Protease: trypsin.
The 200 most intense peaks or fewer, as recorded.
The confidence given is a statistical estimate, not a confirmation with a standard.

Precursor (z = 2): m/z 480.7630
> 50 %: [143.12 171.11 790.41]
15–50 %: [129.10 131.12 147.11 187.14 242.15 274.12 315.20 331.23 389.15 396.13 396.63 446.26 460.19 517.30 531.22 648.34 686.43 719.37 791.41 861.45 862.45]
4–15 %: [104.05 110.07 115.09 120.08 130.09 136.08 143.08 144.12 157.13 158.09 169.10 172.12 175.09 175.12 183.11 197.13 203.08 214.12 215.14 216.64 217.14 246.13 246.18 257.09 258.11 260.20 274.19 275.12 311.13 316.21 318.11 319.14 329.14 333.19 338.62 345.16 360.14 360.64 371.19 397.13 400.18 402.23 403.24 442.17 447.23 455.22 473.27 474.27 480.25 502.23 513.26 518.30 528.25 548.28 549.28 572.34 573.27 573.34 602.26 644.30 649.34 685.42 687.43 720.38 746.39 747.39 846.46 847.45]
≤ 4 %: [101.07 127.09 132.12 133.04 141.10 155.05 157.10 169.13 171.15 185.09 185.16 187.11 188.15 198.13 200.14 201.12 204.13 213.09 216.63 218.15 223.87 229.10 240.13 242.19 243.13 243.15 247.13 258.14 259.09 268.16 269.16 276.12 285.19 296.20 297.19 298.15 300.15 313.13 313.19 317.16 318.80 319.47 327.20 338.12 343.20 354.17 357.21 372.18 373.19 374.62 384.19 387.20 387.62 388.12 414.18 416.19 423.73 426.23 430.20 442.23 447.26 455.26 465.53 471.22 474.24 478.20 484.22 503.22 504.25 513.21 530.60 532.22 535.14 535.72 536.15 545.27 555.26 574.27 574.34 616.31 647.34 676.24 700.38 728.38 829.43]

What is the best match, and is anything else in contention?
1. VAAAMADALK - 0.99

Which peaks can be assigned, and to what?
imm M: 104.05
AA-CO internal: 115.09
y1-H2O: 129.10
y1-NH3: 130.09
AA internal: 143.08
a2: 143.12
a2 13C: 144.12
y1: 147.11
b2: 171.11
b2 13C: 172.12
AM-CO internal: 175.09
AM internal: 203.08
AAA internal: 214.12
b3: 242.15
y2-H2O: 242.19
b3 13C: 243.15
ADA internal: 258.11
y2: 260.20
a4: 285.19
DAL internal: 300.15
b4: 313.19
MAD internal: 318.11
y3: 331.23
AAAM internal: 345.16
ADAL internal: 371.19
AMAD internal: 389.15
y4: 446.26
y4 13C: 447.26
y5: 517.30
y5 13C: 518.30
y6: 648.34
y6 13C: 649.34
y7: 719.37
y7 13C: 720.38
y8: 790.41
y8 13C: 791.41
y9: 861.45
y9 13C: 862.45
Apparently also in the isolation window: IC(+57.02)LVASPAK [z=2] - y2 218.15, b2 274.12, y3 315.20, b3 387.20, y4 402.23, y5 473.27, y6 572.34, y7 685.42